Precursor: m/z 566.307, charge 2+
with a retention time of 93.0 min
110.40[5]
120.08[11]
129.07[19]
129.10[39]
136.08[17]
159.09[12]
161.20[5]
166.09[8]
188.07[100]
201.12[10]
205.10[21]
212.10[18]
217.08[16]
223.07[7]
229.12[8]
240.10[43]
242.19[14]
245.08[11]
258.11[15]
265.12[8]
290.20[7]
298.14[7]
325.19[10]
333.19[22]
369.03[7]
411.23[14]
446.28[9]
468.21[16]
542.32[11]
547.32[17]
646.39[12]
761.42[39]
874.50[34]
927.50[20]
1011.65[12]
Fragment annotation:
Imm-W: 159.09
int(VT): 201.12
y1: 205.10
int(ID): 229.12
b2-H2O: 240.10
int(LK): 242.19
b2: 258.11
y2: 333.19
y3: 446.28
b4-H2O: 468.21
y4: 547.32
y5: 646.39
y6: 761.42
y7: 874.50
Possible identities:
  EQIDVTLKW (confidence 99%)
Modified residues: none
Chemical formula: C52H82N12O16
Calculated mass: 1130.5972 Da
Cleavages seen: 7 of 8
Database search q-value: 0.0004
Organism: Homo sapiens
Neutral mass: 1130.599 Da
Order not shown by the fragments: E1-Q2

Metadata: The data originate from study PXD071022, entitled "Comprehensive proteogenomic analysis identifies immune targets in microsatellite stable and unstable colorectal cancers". Source organism: Homo sapiens. The sample: material: primary tumor tissue (large intestine); clinical group: colorectal adenocarcinoma; extract: HLA class I peptides (W6/32 immunoprecipitation). No protease digestion was performed before the peptides were measured. Run on Orbitrap Ascend.